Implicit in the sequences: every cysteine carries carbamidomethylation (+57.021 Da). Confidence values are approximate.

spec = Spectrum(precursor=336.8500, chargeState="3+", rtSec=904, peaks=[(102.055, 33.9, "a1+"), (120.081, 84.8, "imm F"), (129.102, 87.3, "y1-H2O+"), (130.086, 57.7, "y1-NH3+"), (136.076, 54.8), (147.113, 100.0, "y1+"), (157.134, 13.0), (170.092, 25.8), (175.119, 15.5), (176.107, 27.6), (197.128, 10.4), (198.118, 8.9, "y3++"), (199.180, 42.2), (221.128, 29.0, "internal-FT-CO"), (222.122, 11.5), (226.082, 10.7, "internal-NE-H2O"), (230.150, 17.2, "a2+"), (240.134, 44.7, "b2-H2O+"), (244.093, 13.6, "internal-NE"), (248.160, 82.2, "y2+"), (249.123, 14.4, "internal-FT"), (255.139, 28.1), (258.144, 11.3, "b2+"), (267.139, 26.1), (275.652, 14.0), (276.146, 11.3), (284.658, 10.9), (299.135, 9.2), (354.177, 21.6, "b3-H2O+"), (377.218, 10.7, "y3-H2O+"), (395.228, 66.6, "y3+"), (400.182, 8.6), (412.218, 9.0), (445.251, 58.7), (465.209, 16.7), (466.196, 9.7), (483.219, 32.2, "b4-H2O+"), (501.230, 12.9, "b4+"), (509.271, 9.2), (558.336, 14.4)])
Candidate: EKNEIFTK
Estimated confidence: 0.99
Formula: C45H73N11O15
Calculated mass: 1007.5288 Da
Precursor mass error: -0.6 ppm
Bonds covered: 5 of 7
Precursor neutral mass: 1007.528 Da
Residues whose order the peaks leave open: E1-K2, N3-E4

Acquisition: Protein digestion was performed with trypsin. MS instrument: Q Exactive HF | fragmentation: HCD.